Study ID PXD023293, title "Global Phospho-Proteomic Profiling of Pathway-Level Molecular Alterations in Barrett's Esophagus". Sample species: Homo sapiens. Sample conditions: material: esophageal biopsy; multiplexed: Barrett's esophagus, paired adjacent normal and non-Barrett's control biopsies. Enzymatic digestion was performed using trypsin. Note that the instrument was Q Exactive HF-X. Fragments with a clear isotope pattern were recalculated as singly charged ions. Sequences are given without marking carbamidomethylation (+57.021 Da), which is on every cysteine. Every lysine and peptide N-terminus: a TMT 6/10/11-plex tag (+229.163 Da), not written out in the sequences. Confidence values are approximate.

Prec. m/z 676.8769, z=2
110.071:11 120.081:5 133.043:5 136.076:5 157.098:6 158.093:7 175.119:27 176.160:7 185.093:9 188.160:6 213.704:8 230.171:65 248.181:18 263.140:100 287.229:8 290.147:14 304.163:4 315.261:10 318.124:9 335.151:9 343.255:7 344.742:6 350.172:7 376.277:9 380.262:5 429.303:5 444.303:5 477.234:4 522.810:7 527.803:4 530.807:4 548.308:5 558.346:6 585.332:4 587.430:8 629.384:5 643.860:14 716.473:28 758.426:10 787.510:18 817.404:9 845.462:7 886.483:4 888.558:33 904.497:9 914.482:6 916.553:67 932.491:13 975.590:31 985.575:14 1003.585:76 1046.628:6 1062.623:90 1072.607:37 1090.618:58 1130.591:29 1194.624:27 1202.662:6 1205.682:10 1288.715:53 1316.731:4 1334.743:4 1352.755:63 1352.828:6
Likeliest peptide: KEAESSPF
How sure: confident
Modifications: only the fixed ones | Explained intensity: 61% | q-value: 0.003 | Protein: Endoplasmin (HSP90B1, P14625) | Location: 547-554 | Precursor neutral mass: 1351.739 Da | Residues whose order the peaks leave open: P7-F8
Assignments:
- y2, 263.140
- a6, 1062.623
- b5, 1003.585
- b4, 916.553
- cleaved tag, 230.171
- p, 1352.755
- b6, 1090.618
- b6-H2O, 1072.607
- a4, 888.558
- a5, 975.590
- b2, 716.473
- b3, 787.510
- b5-H2O, 985.575
- b1, 587.430
- y3, 350.172
- imm(F), 120.081
- b7-H2O²⁺, 585.332